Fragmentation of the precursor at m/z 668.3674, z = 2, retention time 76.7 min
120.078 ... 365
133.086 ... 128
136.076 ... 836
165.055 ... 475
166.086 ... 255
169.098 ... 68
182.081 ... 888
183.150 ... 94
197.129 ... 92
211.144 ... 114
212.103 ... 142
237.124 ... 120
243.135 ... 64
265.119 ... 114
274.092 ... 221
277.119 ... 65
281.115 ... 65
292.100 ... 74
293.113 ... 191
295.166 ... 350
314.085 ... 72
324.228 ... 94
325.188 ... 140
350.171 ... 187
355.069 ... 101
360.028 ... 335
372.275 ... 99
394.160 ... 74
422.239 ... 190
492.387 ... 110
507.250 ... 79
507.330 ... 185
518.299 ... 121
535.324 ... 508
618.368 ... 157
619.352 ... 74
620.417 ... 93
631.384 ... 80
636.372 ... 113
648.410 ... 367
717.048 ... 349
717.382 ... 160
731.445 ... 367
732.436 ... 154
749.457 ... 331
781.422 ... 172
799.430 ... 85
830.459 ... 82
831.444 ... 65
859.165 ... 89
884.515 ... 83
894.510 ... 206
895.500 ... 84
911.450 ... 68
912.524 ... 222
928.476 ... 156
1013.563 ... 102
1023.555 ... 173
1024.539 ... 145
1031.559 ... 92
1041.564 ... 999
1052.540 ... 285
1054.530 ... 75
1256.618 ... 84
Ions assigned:
182.081: y1
295.166: y2
211.144: b2
325.188: b3
422.239: b4
535.324: b5
648.410: b6
749.457: b7
912.524: b8
1041.564: b9
518.299: b5-17
631.384: b6-17
731.445: b7-18
732.436: b7-17
894.510: b8-18
895.500: b8-17
1023.555: b9-18
1024.539: b9-17
183.150: a2
507.330: a5
620.417: a6
1013.563: a9
212.103: int PN
237.124: int TY-28
243.135: int EL
265.119: int TY
293.113: int YE
324.228: int PLL
394.160: int TYE
507.250: int LTYE
636.372: int PNPLLT
717.382: int PLLTYE
136.076: Imm-Y
Suggested sequence: LPNPLLTYELY - 98%
Modified residues: none | Monoisotopic mass: 1334.7122 Da | Share of listed intensity explained: 63% | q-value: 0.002 | Protein's organism: Homo sapiens

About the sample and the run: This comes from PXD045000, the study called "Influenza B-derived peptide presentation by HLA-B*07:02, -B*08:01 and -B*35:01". Material from Homo sapiens was analysed. Sample conditions: strain: C1R.B*35:01; material: B-lymphoblastoid cells; genotype: transfected with HLA-B*35:01; treatment: uninfected; extract: HLA class I peptides immunopurified with W6/32 antibody; fraction: pool 3. Sample preparation did not include digestion with a protease. The peptides were measured on Q Exactive.